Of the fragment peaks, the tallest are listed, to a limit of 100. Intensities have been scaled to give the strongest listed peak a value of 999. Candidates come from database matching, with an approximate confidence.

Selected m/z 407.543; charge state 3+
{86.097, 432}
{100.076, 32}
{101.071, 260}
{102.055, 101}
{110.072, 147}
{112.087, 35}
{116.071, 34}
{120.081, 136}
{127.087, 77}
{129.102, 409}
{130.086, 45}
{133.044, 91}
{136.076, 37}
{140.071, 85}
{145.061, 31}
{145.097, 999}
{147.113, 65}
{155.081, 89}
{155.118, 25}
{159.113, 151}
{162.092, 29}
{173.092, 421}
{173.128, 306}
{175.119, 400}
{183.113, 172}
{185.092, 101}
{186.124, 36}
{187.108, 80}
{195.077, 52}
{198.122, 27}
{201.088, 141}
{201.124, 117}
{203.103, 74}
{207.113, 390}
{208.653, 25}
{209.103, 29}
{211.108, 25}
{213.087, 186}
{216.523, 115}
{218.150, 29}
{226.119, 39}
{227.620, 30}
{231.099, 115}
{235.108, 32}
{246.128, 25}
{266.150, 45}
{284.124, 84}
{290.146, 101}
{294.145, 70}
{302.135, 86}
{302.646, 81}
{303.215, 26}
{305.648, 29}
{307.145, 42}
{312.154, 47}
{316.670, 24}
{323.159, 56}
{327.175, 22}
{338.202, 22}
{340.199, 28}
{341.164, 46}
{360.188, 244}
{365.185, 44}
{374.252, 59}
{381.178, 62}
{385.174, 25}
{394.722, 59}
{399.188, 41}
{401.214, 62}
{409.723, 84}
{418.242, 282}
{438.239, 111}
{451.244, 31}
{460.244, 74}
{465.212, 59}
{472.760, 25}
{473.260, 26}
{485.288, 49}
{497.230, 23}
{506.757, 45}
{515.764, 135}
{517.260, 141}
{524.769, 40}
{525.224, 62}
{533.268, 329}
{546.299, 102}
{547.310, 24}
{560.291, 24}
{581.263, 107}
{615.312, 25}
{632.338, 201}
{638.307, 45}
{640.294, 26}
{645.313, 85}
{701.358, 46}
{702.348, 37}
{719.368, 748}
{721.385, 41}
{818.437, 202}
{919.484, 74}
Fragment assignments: y1 +R at 175.12, y2 +D at 290.15, y3 +K at 418.24, y4 +D at 533.27, y5 +V at 632.34, y5++ at 316.67, y6 +S at 719.37, y6++ at 360.19, y7 +V at 818.44, y7++ at 409.72, y8 +T at 919.48, y8++ at 460.24, y9++ +E at 524.77, y10++ +A at 560.29, b2 +TA at 173.09, b3 +E at 302.14, y3-NH3 at 401.21, y5-NH3 at 615.31, y6-H2O at 701.36, y6-NH3 at 702.35, y8-H2O++ at 451.24, y9-H2O++ at 515.76, b2-H2O at 155.08, b3-H2O at 284.12, b4-H2O at 385.17, a2 at 145.10, internal VS-CO at 159.11, internal TV-CO at 173.13, internal TV-H2O at 183.11, internal VS at 187.11, internal AE at 201.09, internal TV at 201.12, internal ET-CO at 203.10, internal ET-H2O at 213.09, internal ET at 231.10, E immonium at 102.06, R-NH3 immonium at 112.09
Best hit: TAETVSVDKDR
Posterior probability: 0.99
Other contenders: none found
Mods: none
Elemental formula: C49H85N15O21
Calculated monoisotopic mass: 1219.6044 Da
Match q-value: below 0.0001
Neutral mass: 1219.607 Da

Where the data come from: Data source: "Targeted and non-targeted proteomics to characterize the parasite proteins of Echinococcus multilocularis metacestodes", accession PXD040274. Species of origin: Echinococcus multilocularis. The sample: material: metacestode vesicle tissue; method: nanoLC C18, Q Exactive, data-dependent label-free. Digestion was done with trypsin. Ion dissociation was performed by HCD.